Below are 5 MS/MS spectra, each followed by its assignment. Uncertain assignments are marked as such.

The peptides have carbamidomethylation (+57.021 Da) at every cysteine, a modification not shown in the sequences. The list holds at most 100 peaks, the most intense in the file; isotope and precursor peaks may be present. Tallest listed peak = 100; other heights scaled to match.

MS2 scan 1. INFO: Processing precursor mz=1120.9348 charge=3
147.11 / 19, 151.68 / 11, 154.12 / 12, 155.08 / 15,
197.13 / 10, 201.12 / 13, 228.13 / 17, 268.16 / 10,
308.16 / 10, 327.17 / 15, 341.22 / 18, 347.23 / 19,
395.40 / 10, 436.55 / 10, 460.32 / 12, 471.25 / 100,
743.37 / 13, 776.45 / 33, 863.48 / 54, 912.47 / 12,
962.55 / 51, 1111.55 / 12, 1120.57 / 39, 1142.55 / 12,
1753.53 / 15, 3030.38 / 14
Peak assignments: none
Peptide matches: none found

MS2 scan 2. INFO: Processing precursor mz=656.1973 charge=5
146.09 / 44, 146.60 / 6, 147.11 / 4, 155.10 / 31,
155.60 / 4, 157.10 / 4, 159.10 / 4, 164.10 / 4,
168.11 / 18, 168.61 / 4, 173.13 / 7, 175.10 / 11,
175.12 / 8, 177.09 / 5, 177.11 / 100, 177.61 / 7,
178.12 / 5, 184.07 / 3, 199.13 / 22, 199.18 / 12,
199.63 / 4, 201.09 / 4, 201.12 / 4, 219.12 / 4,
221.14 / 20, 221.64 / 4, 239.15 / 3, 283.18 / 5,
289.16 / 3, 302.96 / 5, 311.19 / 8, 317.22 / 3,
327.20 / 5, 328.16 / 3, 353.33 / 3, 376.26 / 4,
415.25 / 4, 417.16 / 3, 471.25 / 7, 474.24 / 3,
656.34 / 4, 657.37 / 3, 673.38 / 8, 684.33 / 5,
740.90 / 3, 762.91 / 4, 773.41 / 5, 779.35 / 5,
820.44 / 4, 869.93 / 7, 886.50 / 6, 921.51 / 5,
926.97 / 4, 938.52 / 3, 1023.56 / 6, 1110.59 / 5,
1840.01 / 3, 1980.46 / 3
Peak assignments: none
Peptide matches: no reliable match

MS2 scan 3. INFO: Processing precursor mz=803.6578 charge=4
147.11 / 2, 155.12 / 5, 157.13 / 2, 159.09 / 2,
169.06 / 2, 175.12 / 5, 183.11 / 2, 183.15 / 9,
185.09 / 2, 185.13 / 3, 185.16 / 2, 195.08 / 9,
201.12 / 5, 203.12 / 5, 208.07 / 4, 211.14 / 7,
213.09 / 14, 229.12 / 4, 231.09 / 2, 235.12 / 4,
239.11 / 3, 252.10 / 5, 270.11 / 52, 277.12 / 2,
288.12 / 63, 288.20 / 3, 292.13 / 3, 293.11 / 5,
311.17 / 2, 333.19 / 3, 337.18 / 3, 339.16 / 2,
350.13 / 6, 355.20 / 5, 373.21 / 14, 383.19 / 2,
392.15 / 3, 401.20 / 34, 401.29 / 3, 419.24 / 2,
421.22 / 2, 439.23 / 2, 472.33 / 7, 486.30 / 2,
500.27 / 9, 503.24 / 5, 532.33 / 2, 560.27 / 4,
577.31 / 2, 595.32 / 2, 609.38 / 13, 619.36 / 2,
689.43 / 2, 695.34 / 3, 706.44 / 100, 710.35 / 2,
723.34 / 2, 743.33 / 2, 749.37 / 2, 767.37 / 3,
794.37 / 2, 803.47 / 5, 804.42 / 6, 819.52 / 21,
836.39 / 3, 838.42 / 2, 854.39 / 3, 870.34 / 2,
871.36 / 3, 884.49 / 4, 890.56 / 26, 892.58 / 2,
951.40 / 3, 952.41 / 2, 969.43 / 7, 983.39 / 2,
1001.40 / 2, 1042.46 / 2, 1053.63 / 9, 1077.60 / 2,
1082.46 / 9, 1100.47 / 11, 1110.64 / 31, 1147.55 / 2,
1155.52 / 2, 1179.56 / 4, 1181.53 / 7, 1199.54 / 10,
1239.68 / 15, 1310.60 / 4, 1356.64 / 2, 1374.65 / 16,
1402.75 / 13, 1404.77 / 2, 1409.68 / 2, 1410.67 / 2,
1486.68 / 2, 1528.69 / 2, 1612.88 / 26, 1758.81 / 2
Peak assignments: none
Peptide matches: none found

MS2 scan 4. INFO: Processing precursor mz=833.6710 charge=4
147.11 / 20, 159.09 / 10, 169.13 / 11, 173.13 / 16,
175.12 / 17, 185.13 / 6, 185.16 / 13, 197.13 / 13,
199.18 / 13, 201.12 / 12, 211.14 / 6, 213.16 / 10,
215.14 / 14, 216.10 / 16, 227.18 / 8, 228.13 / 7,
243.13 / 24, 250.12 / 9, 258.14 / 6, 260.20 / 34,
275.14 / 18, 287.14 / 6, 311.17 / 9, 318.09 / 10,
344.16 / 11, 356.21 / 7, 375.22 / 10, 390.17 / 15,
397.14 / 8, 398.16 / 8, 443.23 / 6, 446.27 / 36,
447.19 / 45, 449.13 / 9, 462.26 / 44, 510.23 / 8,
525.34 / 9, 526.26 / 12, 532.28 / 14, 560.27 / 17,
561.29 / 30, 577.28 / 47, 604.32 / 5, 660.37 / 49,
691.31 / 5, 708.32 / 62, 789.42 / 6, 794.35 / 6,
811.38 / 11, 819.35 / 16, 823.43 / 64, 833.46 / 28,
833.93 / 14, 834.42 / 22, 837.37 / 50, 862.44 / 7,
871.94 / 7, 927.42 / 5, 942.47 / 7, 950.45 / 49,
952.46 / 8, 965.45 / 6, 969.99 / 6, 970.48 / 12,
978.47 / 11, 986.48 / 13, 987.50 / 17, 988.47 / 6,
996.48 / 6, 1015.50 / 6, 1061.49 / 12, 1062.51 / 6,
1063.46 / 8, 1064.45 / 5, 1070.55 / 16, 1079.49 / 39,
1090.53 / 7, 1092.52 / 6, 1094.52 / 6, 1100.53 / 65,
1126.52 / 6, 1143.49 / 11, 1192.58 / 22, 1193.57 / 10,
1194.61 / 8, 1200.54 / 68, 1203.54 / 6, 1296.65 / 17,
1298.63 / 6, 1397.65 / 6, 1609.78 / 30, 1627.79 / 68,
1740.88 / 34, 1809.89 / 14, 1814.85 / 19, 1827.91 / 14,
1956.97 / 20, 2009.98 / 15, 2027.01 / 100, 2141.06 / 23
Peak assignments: none
Peptide matches: none found

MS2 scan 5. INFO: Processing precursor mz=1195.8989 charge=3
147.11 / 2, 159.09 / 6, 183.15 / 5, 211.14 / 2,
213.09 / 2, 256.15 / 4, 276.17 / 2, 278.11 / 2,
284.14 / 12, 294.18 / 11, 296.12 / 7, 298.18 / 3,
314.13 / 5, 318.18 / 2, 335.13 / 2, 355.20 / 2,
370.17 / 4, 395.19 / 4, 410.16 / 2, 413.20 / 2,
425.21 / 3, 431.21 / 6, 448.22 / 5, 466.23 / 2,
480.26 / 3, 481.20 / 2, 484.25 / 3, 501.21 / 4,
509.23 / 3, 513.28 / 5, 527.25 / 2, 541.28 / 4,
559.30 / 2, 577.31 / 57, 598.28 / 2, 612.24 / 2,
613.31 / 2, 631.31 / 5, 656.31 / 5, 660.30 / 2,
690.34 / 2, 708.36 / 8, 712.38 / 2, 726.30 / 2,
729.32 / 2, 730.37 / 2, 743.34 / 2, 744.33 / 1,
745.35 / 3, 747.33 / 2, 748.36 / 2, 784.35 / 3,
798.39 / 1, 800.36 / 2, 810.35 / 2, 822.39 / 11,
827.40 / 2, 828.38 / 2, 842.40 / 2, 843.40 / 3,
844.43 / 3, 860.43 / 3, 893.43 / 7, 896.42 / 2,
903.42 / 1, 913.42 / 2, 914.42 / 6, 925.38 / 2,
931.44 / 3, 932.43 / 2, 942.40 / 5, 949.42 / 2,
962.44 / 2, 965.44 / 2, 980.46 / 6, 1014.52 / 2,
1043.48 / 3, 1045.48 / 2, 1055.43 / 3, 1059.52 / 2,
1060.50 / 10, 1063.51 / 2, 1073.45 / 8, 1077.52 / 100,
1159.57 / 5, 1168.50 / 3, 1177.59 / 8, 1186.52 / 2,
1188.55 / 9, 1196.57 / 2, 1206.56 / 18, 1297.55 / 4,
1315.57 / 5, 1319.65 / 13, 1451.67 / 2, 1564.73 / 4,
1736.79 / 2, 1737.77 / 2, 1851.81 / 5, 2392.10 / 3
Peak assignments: none
Peptide matches: unidentified

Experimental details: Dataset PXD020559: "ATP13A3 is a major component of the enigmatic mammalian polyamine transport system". The sample was obtained from Cricetulus griseus. Protease for the digest: trypsin. The mass spectrometer was Q Exactive HF. Fragment m/z values are singly charged equivalents where a charge could be assigned, and as recorded otherwise.